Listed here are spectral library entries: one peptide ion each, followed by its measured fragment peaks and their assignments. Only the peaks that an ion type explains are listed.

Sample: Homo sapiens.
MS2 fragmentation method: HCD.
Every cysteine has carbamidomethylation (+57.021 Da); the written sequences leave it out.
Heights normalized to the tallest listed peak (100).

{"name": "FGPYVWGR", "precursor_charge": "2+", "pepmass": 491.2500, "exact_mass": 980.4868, "mz": [112.086,120.081,127.086,136.075,155.081,158.092,159.091,175.118,177.102,205.098,215.114,232.140,233.128,259.146,261.123,302.147,318.144,360.190,389.206,401.193,418.218,500.261,517.287,680.349,777.404,834.423], "ab": [1.55,100.00,14.92,26.83,16.16,3.82,5.55,16.03,13.79,7.67,3.31,10.43,45.63,1.59,26.95,1.46,9.61,4.55,20.07,7.39,51.90,1.56,70.61,58.69,23.32,24.45], "annotation": ["imm R-NH3","imm F","int GP-CO","imm Y","int GP","y1-NH3","imm W","y1","a2","b2","y2-NH3","y2","int PY-CO","y4++","int PY","b3","int GPY","int PYV","y6++","y3-NH3","y3","y4-NH3","y4","y5","y6","y7"]}
How sure: very high

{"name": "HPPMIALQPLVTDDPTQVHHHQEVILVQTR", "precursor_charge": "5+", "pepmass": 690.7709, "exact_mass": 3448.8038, "mz": [101.072,110.072,183.150,185.129,201.124,211.144,235.119,242.150,310.213,324.171,380.713,404.226,431.178,439.238,463.213,503.294,510.275,526.289,576.298,611.850,616.379,623.359,629.325,641.315,641.347,647.335,679.694,680.379,718.036,718.370,729.463,748.909,751.719,760.419,784.741,798.442,822.437,854.787,870.467,888.477,953.014,957.574,961.523,1019.036,1076.550,1085.630,1127.074,1176.608,1222.696], "ab": [18.83,5.73,29.65,4.17,3.85,34.15,5.17,10.30,14.30,15.92,16.26,3.82,4.67,5.36,5.77,7.15,6.34,6.85,21.29,6.03,9.89,4.27,8.33,11.48,29.01,100.00,6.68,6.21,5.57,9.64,9.15,7.93,27.43,31.94,35.07,3.86,10.22,90.38,4.09,40.60,3.67,4.57,46.54,14.42,10.14,3.96,26.09,18.46,4.82], "annotation": ["imm Q","imm H","int PL-CO","int IA","int VT","int PL","b2","int LQ","int PLV","b6++","b7++","y3","int VTDD","int PPMI","b4","y4","int PPMIA","int PLVTD","b5","y10++","y5","int PPMIAL","b6-H2O","int PLVTDD","y16+++","b6","y17+++","y11++","y18+++","y18+++ iso1","y6","y12++","y19+++","b7","y20+++","y13++","y21+++","y22+++","b8-H2O","b8","y16-NH3++","y8","y16++","y17++","y18++","y9","y19++","y20++","y10"]}
How sure: very high

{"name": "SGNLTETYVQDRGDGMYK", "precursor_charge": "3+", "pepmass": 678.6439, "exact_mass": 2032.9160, "mz": [145.060,147.112,172.072,197.128,200.139,203.102,213.086,215.139,228.134,231.095,237.122,259.103,265.118,292.165,310.176,314.133,332.145,344.192,372.186,498.238,535.237,584.775,666.304,716.827,772.345,781.350,822.870,823.371,826.387,831.873,941.406,1069.470,1168.538,1331.599,1432.651], "ab": [39.40,45.58,13.39,6.99,28.20,22.09,12.05,9.50,53.85,29.23,14.35,100.00,9.77,7.99,45.48,12.07,19.21,11.48,10.72,29.39,8.37,13.44,20.67,35.84,13.17,26.59,7.63,8.75,16.98,39.53,12.40,30.27,27.45,12.82,14.45], "annotation": ["b2","y1","int GN","int LT-H2O","int NL-CO","int TE-CO","int TE-H2O","int LT","int NL","int TE","int TY-CO","b3","int TY","y2-H2O","y2","int TET-H2O","int TET","a4","b4","y4","y9++","y10++","y11++","y12++","y13-H2O++","y13++","y14-H2O++","y14-H2O++ iso1","y7","y14++","y8","y9","y10","y11","y12"]}
How sure: very high

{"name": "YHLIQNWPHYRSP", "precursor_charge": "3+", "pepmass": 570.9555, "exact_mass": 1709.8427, "mz": [110.071,116.070,136.075,159.090,223.154,235.117,242.147,243.107,251.148,273.132,301.127,330.164,359.202,378.690,414.210,516.596,522.265,584.269,649.319,659.320,705.863,756.372,769.390,942.454,1056.491,1184.556], "ab": [100.00,23.78,15.65,50.73,9.03,10.99,6.16,8.36,14.22,22.86,79.88,10.75,8.43,14.87,21.19,13.99,16.72,8.75,8.37,16.99,8.91,70.85,7.87,8.25,9.86,6.04], "annotation": ["imm H","y1","imm Y","imm W","int HL-CO","int PH","int IQ","int QN","int HL","a2","b2","y5++","y3","y6++","b3","y12+++","y4","y9-NH3++","y10++","y5","y11++","y6","b6","y7","y8","y9"]}
How sure: very high